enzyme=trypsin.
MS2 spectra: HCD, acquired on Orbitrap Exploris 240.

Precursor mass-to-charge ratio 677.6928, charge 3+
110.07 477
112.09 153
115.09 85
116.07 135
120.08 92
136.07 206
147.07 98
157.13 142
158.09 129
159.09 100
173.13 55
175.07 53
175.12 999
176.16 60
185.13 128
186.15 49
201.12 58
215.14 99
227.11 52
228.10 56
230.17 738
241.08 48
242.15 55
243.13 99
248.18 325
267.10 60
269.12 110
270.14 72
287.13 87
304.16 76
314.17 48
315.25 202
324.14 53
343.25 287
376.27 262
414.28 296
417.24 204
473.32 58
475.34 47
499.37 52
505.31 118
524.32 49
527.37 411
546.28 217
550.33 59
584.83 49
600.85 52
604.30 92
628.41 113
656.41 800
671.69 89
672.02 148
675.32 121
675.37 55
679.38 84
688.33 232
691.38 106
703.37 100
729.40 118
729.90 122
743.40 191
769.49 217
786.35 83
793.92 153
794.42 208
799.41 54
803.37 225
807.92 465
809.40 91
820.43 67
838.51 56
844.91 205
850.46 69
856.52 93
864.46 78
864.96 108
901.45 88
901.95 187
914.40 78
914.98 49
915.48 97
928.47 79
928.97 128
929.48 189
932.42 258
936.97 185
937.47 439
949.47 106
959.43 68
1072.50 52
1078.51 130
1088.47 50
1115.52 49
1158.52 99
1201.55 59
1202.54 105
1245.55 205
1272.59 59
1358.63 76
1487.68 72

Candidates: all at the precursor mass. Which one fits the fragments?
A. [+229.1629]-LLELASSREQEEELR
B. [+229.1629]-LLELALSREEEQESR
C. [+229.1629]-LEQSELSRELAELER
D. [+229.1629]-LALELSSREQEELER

[+229.1629]-LALELSSREQEELER, candidate D.

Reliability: high, 99%
Ions assigned: {"112.09": "immonium R-NH3", "147.07": "int(SS-CO)", "157.13": "int(AL-CO)", "158.09": "y1-NH3", "173.13": "int(LS-CO)", "175.07": "int(SS)", "175.12": "y1", "185.13": "int(AL)", "201.12": "int(LS)", "215.14": "int(LE-CO)", "230.17": "intact tag", "243.13": "int(LE)", "287.13": "y2-NH3", "304.16": "y2", "314.17": "int(ALE)", "315.25": "a1", "343.25": "b1", "414.28": "b2", "417.24": "y3", "499.37": "a3", "527.37": "b3", "546.28": "y4", "550.33": "b8(2+)", "628.41": "a4", "656.41": "b4", "671.69": "p-H2O(3+)", "672.02": "p-NH3(3+)", "675.32": "y5", "688.33": "y11(2+)", "743.40": "b11(2+)", "769.49": "b5", "786.35": "y6-NH3", "799.41": "b12-NH3(2+)", "803.37": "y6", "807.92": "b12(2+)", "809.40": "y13(2+)", "838.51": "b6-H2O", "844.91": "y14(2+)", "856.52": "b6", "864.46": "b13(2+)", "864.96": "b13(2+) M+1", "914.40": "y7-H2O", "928.97": "b14(2+)", "929.48": "b14(2+) M+1", "932.42": "y7", "1158.52": "y9-NH3", "1245.55": "y10-NH3", "1358.63": "y11-NH3", "1487.68": "y12-NH3"}